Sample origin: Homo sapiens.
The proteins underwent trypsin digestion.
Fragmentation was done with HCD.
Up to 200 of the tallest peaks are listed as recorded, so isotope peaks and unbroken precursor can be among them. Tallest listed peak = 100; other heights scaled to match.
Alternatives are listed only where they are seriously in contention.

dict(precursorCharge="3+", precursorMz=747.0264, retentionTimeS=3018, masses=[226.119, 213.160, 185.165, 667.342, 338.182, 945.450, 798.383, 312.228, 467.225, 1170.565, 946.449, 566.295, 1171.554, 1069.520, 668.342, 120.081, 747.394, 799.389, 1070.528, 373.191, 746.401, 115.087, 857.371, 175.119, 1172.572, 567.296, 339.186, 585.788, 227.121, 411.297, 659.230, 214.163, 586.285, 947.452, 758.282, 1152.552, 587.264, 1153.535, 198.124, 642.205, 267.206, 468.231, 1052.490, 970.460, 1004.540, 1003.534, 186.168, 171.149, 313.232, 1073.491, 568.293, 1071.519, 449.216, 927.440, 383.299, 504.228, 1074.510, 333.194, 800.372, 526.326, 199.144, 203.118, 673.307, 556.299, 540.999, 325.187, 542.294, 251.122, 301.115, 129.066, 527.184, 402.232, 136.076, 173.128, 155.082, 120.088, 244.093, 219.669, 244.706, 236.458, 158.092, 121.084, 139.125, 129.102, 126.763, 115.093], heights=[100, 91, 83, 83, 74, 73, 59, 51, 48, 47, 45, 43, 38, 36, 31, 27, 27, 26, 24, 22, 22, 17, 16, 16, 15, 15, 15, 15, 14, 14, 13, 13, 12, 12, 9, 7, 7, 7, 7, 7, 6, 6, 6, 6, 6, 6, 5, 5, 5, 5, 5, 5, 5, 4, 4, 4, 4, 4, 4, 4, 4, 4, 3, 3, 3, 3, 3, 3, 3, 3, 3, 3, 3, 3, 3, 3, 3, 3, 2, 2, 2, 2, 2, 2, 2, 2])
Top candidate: VIVVDENDNAPQFMTVEYR (confidence 99%)
Formula: C98H151N25O33S | Calculated monoisotopic mass: 2238.0627 Da | Mass error: -2.4 ppm | Protein match: Protocadherin Fat 3 (FAT3, Q8TDW7) | Protein positions: 2588-2606 | Observed mass: 2238.057 Da | Stretches of unproven order: V1-I2, E6-A10, P11-Q12
Assignments: [(120.081, "Imm-F"), (121.084, "Imm-F 13C"), (136.076, "Imm-Y"), (158.092, "y1-17"), (171.149, "int VV-28"), (175.119, "y1"), (185.165, "a2"), (186.168, "a2 13C"), (198.124, "int PQ-28"), (199.144, "int VV"), (213.160, "b2"), (214.163, "b2 13C"), (226.119, "int PQ"), (227.121, "int PQ 13C"), (244.093, "int EN"), (301.115, "int DNA"), (312.228, "b3"), (313.232, "b3 13C"), (338.182, "y2"), (339.186, "y2 13C"), (383.299, "a4"), (411.297, "b4"), (449.216, "y3-18"), (467.225, "y3"), (468.231, "y3 13C"), (504.228, "int PQFM"), (526.326, "b5"), (566.295, "y4"), (567.296, "y4 13C"), (585.788, "y9^2+"), (586.285, "y9^2+ 13C"), (667.342, "y5"), (668.342, "y5 13C"), (798.383, "y6"), (799.389, "y6 13C"), (857.371, "y14^2+"), (927.440, "y7-18"), (945.450, "y7"), (946.449, "y7 13C"), (947.452, "y7 13C2"), (1052.490, "b10-17"), (1069.520, "b10"), (1070.528, "b10 13C"), (1152.552, "y9-18"), (1153.535, "y9-17"), (1170.565, "y9")]